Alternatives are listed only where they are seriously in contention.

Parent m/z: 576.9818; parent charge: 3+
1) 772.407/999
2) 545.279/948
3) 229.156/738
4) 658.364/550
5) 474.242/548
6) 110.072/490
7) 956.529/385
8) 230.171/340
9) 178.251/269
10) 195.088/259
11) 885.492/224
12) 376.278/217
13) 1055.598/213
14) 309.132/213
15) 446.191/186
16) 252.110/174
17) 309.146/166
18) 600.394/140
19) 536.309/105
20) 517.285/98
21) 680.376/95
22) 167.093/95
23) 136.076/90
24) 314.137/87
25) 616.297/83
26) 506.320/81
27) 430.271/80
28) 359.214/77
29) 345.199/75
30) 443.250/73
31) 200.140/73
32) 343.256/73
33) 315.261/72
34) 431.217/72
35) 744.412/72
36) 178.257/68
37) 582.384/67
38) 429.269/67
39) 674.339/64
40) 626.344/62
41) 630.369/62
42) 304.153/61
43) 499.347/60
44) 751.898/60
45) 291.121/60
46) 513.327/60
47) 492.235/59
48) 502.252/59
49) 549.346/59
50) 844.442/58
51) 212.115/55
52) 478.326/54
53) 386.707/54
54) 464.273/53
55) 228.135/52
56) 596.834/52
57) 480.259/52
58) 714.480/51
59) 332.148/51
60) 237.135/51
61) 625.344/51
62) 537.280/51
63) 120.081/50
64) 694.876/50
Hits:
* (+229.16)-EDAINIAVHGHNPL: firm, 99%
Elemental formula: C73[13C]4H122N21[15N]O23 | Calculated monoisotopic mass: 1727.9158 Da | Intensity explained: 72% | Backbone bonds with an ion: 11 of 13 | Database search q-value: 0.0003 | Protein match: Carbon monoxide dehydrogenase (Dhaf_3792, B8FRP8) | Cleavage: one end was not made by the enzyme | Order not shown by the fragments: H11-N12, P13-L14
Ions assigned:
b5 772.407
b3 545.279
y2 229.156
b4 658.364
b2 474.242
Imm-H 110.072
b7 956.529
cleaved tag 230.171
int. HG 195.088
b6 885.492
b8 1055.598
int. GHN 309.132
int. HGHN 446.191
int. HN 252.110
a3 517.285
int. HG-CO 167.093
b1 359.214
int. IN-CO 200.140
int. VHGH 431.217
a5 744.412
y6 674.339
a4 630.369
y8 844.442
int. IN 228.135
b9++ 596.834
y4 480.259
int. HGH 332.148
int. VH 237.135
b10++ 625.344
y5 537.280

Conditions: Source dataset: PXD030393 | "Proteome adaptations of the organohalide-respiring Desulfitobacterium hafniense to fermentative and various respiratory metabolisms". Material from Desulfitobacterium hafniense DCB-2 was analysed. Sample conditions: strain: DCB-2; material: cells; extract: OFF-Gel peptide fraction; fraction: 04. Enzyme: trypsin. Instrument and fragmentation method: Orbitrap Fusion Lumos, HCD.